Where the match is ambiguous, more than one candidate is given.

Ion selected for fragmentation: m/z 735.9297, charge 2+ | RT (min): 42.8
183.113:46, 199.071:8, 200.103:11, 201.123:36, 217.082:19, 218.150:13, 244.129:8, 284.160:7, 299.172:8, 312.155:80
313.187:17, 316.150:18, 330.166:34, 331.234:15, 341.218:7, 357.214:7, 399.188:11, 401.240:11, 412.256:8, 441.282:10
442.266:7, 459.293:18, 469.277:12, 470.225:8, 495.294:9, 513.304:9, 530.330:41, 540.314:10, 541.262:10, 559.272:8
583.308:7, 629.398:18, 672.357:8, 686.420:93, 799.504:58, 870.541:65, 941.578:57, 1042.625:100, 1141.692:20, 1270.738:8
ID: LSEVTAAIGVAQLAK (prob. 0.99)
Mods: none
Formula: C65H115N17O21
Calculated mass: 1469.8453 Da
Matched intensity: 91%
Cleavages seen: 12 of 14
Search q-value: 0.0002
From protein: DegT/DnrJ/EryC1/StrS family protein (CT1151, Q8KDA3)
Taxon: Chlorobaculum tepidum
Assigned peaks: y11 1042.625; y7 686.420; b3-H2O 312.155; y9 870.541; y8 799.504; y10 941.578; b2-H2O 183.113; y5 530.330; b2 201.123; b3 330.166; y12 1141.692; int(SE) 217.082; int(SEV) 316.150; y6 629.398; y4 459.293; int(AQL) 313.187; y3 331.234; y2 218.150; int(AQ) 200.103; y4-H2O 441.282; y5-NH3 513.304; int(VAQL) 412.256; int(TAA) 244.129; int(SE-H2O) 199.071; int(VAQ) 299.172; y13 1270.738; b7 672.357; b6-H2O 583.308; y4-NH3 442.266; int(TAAI) 357.214; int(AIGV) 341.218

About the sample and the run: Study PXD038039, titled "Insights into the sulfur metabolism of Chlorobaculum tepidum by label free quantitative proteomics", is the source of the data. Sample: Chlorobaculum tepidum TLS. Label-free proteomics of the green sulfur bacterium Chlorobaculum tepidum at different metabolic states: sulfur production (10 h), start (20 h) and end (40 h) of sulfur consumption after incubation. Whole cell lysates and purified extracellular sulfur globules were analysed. Experimental condition: material: extracellular sulfur globules; time: 20 hours post incubation. enzyme=trypsin. How were the ions fragmented? By HCD.